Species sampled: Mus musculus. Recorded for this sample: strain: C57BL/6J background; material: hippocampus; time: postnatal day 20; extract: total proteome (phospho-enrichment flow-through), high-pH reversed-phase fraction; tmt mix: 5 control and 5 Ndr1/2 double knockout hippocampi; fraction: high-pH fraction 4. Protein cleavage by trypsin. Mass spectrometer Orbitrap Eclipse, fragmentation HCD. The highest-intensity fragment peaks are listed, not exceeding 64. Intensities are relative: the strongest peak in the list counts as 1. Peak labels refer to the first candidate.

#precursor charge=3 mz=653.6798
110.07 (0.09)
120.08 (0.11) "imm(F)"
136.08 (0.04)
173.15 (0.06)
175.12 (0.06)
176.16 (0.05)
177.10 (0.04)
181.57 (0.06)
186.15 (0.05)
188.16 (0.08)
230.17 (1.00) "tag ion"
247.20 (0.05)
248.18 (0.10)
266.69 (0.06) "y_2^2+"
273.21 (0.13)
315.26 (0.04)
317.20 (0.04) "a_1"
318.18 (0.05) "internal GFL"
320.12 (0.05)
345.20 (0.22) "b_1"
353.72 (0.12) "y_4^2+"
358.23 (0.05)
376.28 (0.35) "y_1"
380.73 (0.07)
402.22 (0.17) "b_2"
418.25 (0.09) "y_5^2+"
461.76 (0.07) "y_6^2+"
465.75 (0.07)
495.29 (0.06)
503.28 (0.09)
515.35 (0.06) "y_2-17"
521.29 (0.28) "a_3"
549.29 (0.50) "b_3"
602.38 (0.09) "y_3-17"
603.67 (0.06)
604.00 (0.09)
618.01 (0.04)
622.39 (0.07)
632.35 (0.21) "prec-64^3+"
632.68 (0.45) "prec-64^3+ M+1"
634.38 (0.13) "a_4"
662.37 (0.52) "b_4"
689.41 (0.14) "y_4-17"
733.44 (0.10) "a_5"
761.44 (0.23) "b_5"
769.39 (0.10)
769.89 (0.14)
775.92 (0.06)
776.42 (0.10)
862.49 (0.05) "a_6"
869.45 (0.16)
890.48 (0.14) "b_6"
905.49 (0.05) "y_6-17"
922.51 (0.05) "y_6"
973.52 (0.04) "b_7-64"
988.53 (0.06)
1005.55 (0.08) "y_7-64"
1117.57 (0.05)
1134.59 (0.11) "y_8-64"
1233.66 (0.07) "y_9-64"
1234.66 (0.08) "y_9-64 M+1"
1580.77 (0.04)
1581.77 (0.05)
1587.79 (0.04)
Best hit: [TMT6plex]-DGFLVEM[Oxidation]SESSRK[TMT6plex] (confidence 99%)
Molecular formula: C78[13C]8H141N19[15N]2O28S
Calculated monoisotopic mass: 1958.0185 Da
Precursor error: -0.5 ppm
Matched intensity: 71%
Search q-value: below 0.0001
From protein: Active breakpoint cluster region-related protein (Abr, Q5SSL4)
Protein positions: 305-317
Organism: Mus musculus
Residues the ladder does not order: none